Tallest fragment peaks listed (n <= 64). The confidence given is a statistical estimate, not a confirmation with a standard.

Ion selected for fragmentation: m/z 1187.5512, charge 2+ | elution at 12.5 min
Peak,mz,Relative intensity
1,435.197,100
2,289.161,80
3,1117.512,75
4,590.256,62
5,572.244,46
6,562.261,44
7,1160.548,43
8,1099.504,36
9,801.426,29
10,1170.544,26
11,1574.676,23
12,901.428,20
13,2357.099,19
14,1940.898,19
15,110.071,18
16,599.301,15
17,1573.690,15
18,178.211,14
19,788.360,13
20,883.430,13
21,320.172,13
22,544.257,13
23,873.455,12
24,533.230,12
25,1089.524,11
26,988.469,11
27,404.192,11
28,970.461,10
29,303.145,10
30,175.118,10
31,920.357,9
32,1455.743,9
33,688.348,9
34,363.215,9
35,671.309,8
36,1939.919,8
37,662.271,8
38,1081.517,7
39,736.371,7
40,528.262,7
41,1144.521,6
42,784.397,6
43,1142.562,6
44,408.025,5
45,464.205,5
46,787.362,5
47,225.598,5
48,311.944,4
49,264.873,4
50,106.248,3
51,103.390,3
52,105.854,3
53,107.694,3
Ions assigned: 175.118: y1 +R, 289.161: y3 +GG, 404.192: y4 +D, 533.230: y5 +E, 662.271: y6 +E, 920.357: y8 +EE, 1573.690: y14, 1939.919: y18, 970.461: y18(2+), 320.172: b2 +YR, 435.197: b3 +D, 688.348: b6 +PGV, 801.426: b7 +L, 303.145: b2-NH3, 572.244: b5-NH3, 671.309: b6-NH3, 784.397: b7-NH3
Hits:
1) YRDPGVLPWGALEEEEEDGGR, probability 0.99
Theoretical neutral mass: 2373.0873 Da
Error: +0.2 ppm
Backbone bonds with an ion: 10 of 20
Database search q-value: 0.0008
Observed mass: 2373.088 Da
Order taken from the database: Y1-R2, P4-V6, P8-E13

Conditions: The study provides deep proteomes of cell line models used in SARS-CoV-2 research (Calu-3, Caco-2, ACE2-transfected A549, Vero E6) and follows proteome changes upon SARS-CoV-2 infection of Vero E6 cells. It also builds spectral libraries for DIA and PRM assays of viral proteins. Sample conditions: material: cells. The proteins had been digested by trypsin. Spectra were acquired on Orbitrap Fusion Lumos.